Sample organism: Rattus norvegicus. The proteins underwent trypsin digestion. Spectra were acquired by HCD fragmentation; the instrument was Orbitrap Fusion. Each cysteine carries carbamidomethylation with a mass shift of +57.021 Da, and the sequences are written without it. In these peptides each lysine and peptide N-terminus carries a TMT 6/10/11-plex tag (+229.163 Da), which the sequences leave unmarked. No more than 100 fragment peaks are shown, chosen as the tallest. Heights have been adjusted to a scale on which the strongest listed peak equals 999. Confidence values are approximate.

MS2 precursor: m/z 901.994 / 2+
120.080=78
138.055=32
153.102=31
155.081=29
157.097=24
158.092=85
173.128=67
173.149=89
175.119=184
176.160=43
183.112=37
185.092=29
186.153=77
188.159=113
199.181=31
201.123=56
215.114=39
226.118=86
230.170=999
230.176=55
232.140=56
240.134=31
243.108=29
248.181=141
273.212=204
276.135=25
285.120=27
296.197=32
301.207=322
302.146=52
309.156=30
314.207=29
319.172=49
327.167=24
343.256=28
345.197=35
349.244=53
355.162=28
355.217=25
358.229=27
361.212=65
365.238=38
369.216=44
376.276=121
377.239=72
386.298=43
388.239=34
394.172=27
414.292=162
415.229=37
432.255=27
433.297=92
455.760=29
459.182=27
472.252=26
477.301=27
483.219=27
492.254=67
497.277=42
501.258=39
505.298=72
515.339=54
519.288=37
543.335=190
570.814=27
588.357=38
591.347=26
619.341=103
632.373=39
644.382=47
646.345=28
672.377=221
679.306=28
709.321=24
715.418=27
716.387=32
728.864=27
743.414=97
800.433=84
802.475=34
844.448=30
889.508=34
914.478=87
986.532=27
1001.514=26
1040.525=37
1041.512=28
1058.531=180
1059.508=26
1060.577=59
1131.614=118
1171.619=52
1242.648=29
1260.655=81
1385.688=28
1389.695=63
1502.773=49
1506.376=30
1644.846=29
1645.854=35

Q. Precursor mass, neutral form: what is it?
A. Evaluating 2 × (m/z − 1.00728) gives 1801.973 Da.

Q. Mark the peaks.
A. 175.12 (y1+ +R), 232.14 (y2+ +G), 319.17 (y3+ +S), 432.26 (y4+ +L), 519.29 (y5+ +S), 632.37 (y6+ +L), 802.48 (y8+ +GI), 889.51 (y9+ +S), 1060.58 (y11+ +GN), 1131.61 (y12+ +A), 1260.66 (y13+ +E), 1389.70 (y14+ +E), 1502.77 (y15+ +L), 301.21 (b1+ +A), 414.29 (b2+ +L), 543.34 (b3+ +E), 672.38 (b4+ +E), 743.41 (b5+ +A), 800.43 (b6+ +G), 914.48 (b7+ +N), 1001.51 (b8+ +S), 1058.53 (b9+ +G), 1171.62 (b10+ +I), 158.09 (y1-NH3+), 215.11 (y2-NH3+), 302.15 (y3-NH3+), 415.23 (y4-NH3+), 986.53 (y10-NH3+), 1242.65 (y13-H2O+), 1040.53 (b9-H2O+), 1041.51 (b9-NH3+), 273.21 (a1+), 386.30 (a2+), 515.34 (a3+), 644.38 (a4+), 715.42 (a5+), 173.13 (internal LS-CO), 183.11 (internal LS-H2O), 201.12 (internal LS), 243.11 (internal AGN), 296.20 (internal ILS-H2O), 314.21 (internal ILS), 230.17 (tag ion)

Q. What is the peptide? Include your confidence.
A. ALEEAGNSGILSLSGR
Certainty: confident, 99%

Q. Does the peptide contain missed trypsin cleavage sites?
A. Zero.

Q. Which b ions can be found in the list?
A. b1, b2, b3, b4, b5, b6, b7, b8, b9 and b10.

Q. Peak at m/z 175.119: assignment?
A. m/z 175.119 is y1+: the last residue (R), charge 1+.

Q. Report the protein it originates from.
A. Leucine rich repeats and calponin homology domain containing 2 (Lrch2, A0ABK0LZI9), residues 91 to 106.